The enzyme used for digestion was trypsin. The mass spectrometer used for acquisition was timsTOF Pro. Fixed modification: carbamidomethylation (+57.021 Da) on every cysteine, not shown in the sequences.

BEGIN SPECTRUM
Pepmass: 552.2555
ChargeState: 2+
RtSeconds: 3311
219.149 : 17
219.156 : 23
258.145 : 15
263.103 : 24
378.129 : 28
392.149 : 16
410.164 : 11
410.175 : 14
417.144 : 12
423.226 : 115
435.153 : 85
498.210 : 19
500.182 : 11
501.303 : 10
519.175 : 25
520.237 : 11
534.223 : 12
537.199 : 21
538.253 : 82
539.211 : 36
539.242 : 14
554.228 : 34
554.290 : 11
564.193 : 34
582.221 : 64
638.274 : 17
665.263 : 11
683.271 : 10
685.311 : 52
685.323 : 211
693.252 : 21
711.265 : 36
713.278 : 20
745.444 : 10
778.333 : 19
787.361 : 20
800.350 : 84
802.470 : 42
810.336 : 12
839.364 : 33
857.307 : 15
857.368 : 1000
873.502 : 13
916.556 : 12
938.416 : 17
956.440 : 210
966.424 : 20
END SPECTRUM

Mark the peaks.
219.149 (a2) | 258.145 (y2-H2O) | 263.103 (int DF) | 378.129 (int DFD) | 392.149 (int DFE) | 410.175 (int FDF) | 423.226 (y3) | 435.153 (int GDFD) | 520.237 (y4-H2O) | 538.253 (y4) | 685.323 (y5) | 800.350 (y6) | 839.364 (y7-H2O) | 857.368 (y7) | 956.440 (y8)

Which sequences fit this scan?
FVGDFDFEK (99%)

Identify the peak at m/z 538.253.
The m/z 538.253 peak is y4, meaning the last 4 residues (DFEK), charge 1+.

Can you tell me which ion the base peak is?
The peak at m/z 857.368 is the ion y7, which here means the last 7 residues (GDFDFEK), charge 1+.

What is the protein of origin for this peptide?
Uncharacterized protein (EDS130_LOCUS14607, A0A814GEU5, Adineta ricciae), residues 291 to 299 (not unique: other genes encoding it, 3).

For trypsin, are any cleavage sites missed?
The peptide contains none.